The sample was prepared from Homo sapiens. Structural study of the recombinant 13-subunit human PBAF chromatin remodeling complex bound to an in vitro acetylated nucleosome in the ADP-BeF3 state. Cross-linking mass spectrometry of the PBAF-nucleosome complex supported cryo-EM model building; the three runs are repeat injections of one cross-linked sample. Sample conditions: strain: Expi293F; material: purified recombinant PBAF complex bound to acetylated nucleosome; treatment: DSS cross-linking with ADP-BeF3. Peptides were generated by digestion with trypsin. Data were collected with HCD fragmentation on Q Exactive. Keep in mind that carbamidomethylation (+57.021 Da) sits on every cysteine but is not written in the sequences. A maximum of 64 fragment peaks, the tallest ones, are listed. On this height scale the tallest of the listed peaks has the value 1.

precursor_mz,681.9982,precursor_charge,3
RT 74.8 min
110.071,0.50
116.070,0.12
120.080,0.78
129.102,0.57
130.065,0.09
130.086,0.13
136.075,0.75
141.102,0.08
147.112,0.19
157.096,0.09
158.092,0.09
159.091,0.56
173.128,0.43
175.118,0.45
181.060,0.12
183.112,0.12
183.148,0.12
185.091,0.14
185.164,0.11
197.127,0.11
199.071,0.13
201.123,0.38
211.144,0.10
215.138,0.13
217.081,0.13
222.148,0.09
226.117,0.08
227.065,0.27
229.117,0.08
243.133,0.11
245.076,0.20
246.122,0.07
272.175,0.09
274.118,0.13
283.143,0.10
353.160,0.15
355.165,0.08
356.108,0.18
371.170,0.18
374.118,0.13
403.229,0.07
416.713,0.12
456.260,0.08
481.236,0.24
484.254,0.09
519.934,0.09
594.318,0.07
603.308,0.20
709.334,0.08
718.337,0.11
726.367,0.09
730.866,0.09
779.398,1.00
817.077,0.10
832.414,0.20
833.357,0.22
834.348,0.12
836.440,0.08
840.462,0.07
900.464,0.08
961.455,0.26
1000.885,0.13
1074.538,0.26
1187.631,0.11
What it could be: {"EDELPSWIIKDDAEVER": "firm, 99%"}
Modifications: none | Theoretical neutral mass: 2042.9797 Da | Mass error: -3.4 ppm | Termini: one end was not made by the enzyme
Marked peaks:
110.071,0.50 ?
116.070,0.12 ?
120.080,0.78 ?
129.102,0.57 ?
130.065,0.09 ?
130.086,0.13 ?
136.075,0.75 ?
141.102,0.08 ?
147.112,0.19 ?
157.096,0.09 ?
158.092,0.09 y1-NH3
159.091,0.56 imm. W
173.128,0.43 ?
175.118,0.45 y1
181.060,0.12 ?
183.112,0.12 ?
183.148,0.12 ?
185.091,0.14 ?
185.164,0.11 ?
197.127,0.11 ?
199.071,0.13 ?
201.123,0.38 ?
211.144,0.10 ?
215.138,0.13 ?
217.081,0.13 a2
222.148,0.09 ?
226.117,0.08 ?
227.065,0.27 b2-H2O
229.117,0.08 ?
243.133,0.11 ?
245.076,0.20 b2
246.122,0.07 ?
272.175,0.09 ?
274.118,0.13 ?
283.143,0.10 ?
353.160,0.15 internal PSW-H2O
355.165,0.08 ?
356.108,0.18 b3-H2O
371.170,0.18 internal PSW
374.118,0.13 b3
403.229,0.07 y3
416.713,0.12 ?
456.260,0.08 ?
481.236,0.24 y8 2+
484.254,0.09 internal LPSW
519.934,0.09 ?
594.318,0.07 y10 2+
603.308,0.20 y5
709.334,0.08 ?
718.337,0.11 y6
726.367,0.09 ?
730.866,0.09 y12 2+
779.398,1.00 y13 2+
817.077,0.10 ?
832.414,0.20 ?
833.357,0.22 y7
834.348,0.12 ?
836.440,0.08 ?
840.462,0.07 ?
900.464,0.08 y15 2+
961.455,0.26 y8
1000.885,0.13 ?
1074.538,0.26 y9
1187.631,0.11 y10